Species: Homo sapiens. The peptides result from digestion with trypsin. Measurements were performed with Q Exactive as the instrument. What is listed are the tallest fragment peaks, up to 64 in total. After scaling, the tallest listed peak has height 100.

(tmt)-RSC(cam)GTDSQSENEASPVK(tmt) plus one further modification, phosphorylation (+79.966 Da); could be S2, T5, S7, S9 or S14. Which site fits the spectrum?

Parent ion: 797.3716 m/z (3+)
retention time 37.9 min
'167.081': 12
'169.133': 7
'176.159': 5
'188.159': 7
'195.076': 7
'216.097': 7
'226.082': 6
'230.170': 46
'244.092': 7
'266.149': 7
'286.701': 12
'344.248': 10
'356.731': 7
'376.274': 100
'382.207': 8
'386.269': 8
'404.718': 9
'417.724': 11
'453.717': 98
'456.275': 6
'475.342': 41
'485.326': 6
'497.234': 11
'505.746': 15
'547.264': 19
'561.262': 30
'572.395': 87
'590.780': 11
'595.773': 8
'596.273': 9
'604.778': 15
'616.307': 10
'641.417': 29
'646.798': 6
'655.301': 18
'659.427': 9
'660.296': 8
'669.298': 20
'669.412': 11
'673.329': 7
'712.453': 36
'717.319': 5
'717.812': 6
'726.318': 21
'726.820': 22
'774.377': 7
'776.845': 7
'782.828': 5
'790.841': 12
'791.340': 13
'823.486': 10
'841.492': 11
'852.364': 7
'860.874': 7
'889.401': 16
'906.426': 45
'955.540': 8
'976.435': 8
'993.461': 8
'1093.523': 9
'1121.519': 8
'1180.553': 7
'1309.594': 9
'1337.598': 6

Result: site S14, (tmt)-RSC(cam)GTDSQSENEAS(ph)PVK(tmt). b9++ at 604.778, b10++ at 669.298 and b11++ at 726.318 can be matched with the modification on S14, but not with it on S9. Modification at S14 explains b8++ at 561.262, b10++ at 669.298 and b11++ at 726.318; modification at S7 does not. Evidence: b6++ at 453.717, b8++ at 561.262 and b6 at 906.426. Fits S14. Does not fit T5.

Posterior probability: 99%
Interpreted peaks: internal SQ = 216.097, internal EN-H2O = 226.082, intact tag = 230.170, internal EN = 244.092, y3++ = 286.701, y5-H3PO4++ = 356.731, y1 = 376.274, b1 = 386.269, b6++ = 453.717, b2-NH3 = 456.275, y2 = 475.342, b7++ = 497.234, b8++ = 561.262, y3 = 572.395, b9-H2O++ = 595.773, b9-H2O++ isotope = 596.273, b9++ = 604.778, b3-NH3 = 616.307, y4-H3PO4 = 641.417, b10-H2O++ = 660.296, b10++ = 669.298, b4-NH3 = 673.329, y5-H3PO4 = 712.453, b11-H2O++ = 717.319, b11-NH3++ = 717.812, b11++ = 726.318, b11++ isotope = 726.820, b5-NH3 = 774.377, b12++ = 790.841, b12++ isotope = 791.340, y6-H3PO4 = 841.492, b14-H3PO4++ = 860.874, b6-NH3 = 889.401, b6 = 906.426, y7-H3PO4 = 955.540, b7-NH3 = 976.435, b7 = 993.461, a8 = 1093.523, b8 = 1121.519, a10 = 1309.594, b10 = 1337.598